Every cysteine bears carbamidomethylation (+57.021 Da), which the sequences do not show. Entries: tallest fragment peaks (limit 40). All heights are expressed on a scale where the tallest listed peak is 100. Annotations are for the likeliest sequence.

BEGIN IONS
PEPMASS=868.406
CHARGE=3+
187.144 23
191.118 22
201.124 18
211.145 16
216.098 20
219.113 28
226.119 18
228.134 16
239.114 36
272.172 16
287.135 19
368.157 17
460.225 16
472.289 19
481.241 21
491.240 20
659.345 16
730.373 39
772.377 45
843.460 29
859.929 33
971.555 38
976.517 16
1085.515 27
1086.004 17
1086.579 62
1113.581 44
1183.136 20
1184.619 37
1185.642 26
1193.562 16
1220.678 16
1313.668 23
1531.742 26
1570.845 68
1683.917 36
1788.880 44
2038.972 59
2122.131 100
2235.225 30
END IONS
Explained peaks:
191.12,a2
216.10,internal ASG
219.11,b2
287.14,internal ASGA
491.24,y4
976.52,y9
1085.52,y20²⁺
1113.58,y10
1184.62,y11
1313.67,y12
1531.74,y14
1788.88,y17
2038.97,y19
Call: FASGAMSYGSISMEAHSTLAIAMNR (confidence 90%)
PTMs: none
Formula: C110H175N31O36S3
Theoretical neutral mass: 2602.1978 Da
Matched intensity: 32%
Bond coverage: 10 of 24
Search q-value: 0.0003
From protein: Glutamate synthase [NADH] (GLT1, Q12680)
Protein positions: 936-960
Species: Saccharomyces cerevisiae
Stretches of unproven order: F1-A2, S3-A5, S7-Y8, G9-I11, S12-M13, S17-I21, A22-R25

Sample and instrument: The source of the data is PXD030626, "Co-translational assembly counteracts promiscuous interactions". Sampled organism(s): Saccharomyces cerevisiae. Conditions of this sample: material: affinity pull-down eluate. Digested with trypsin. Spectra were acquired on Orbitrap Fusion Lumos. Note that fragments of known charge are reported as if singly charged.